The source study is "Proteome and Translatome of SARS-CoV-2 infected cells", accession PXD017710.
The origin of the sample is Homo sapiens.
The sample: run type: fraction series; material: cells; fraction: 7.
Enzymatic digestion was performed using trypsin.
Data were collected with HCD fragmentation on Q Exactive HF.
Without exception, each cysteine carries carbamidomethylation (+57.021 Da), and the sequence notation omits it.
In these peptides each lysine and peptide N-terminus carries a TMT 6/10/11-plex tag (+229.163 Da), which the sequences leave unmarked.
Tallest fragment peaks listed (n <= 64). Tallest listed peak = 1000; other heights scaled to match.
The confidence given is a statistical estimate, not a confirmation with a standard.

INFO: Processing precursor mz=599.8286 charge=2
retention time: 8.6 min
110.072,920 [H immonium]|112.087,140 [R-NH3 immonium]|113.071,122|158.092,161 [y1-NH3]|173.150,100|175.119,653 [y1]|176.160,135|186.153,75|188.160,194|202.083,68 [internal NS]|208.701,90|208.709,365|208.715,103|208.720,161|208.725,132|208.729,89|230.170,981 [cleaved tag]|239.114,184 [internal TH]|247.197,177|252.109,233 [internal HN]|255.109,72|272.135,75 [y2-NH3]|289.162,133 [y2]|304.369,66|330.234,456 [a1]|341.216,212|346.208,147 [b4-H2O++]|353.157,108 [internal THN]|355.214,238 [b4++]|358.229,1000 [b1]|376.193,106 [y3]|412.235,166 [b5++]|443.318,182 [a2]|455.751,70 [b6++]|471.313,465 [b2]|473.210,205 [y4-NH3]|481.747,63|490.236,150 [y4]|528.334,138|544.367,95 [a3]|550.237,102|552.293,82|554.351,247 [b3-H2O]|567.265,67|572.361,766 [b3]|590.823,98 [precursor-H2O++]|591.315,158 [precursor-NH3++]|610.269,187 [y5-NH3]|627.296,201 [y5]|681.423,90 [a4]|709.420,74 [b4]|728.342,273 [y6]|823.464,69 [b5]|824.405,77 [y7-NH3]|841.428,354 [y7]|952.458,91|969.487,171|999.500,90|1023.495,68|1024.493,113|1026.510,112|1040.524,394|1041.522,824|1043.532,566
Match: QLTHNSNR
ID confidence: 99%
Modified residues: only the fixed ones | Chemical formula: C46[13C]4H84N17[15N]O16 | Calculated monoisotopic mass: 1197.6417 Da | Precursor mass error: +0.8 ppm | Share of listed intensity explained: 66% | Backbone bonds with an ion: 7 of 7 | From protein: Unconventional myosin-VIIb (MYO7B, Q6PIF6)